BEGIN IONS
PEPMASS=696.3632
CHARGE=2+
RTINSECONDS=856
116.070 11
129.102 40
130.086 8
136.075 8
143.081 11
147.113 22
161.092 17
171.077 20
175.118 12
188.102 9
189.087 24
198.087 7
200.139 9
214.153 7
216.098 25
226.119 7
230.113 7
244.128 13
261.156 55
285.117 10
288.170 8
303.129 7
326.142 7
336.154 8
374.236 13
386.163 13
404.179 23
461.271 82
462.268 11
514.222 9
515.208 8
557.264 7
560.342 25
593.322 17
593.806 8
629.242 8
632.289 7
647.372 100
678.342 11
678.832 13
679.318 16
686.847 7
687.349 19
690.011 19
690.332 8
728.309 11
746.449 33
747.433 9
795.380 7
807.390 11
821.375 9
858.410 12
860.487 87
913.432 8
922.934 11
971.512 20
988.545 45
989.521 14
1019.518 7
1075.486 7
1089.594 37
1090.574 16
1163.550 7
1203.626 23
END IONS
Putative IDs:
* STNTQNVSVSINK - very strong
Mods: none | Monoisotopic mass: 1390.7052 Da | Cleavages seen: 11 of 12 | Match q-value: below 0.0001 | Protein: Biopolymer transport protein ExbD/TolR (Celly_2040, F0RDV1) | Location: 50-62 | Precursor neutral mass: 1390.712 Da
What each peak is: y1 (147.113); y2 (261.156); y3 (374.236); y4 (461.271); y5 (560.342); y6 (647.372); y7 (746.449); y8 (860.487); y9 (988.545); y10 (1089.594); y11 (1203.626); b2 (189.087); b3 (303.129); b4 (404.179); y1-H2O (129.102); y1-NH3 (130.086); y2-NH3 (244.128); y9-NH3 (971.512); y11-H2O 2+ (593.322); y11-NH3 2+ (593.806); b2-H2O (171.077); b3-H2O (285.117); b4-H2O (386.163); b5-H2O (514.222); b5-NH3 (515.208); b9-H2O (913.432); a2 (161.092); precursor-H2O 2+ (687.349); int(TN-CO) (188.102); int(TN-H2O) (198.087); int(TN) (216.098); int(TQ) (230.113)

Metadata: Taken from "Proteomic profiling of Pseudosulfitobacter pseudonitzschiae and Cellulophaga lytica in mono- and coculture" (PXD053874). The study covers Cellulophaga lytica and Pseudosulfitobacter pseudonitzschiae. Experimental condition: material: cells from agar colonies; medium: RMAR agar (1.2% agar). Proteins were subjected to digestion with trypsin. Which instrument and fragmentation? Orbitrap Exploris 480 and HCD.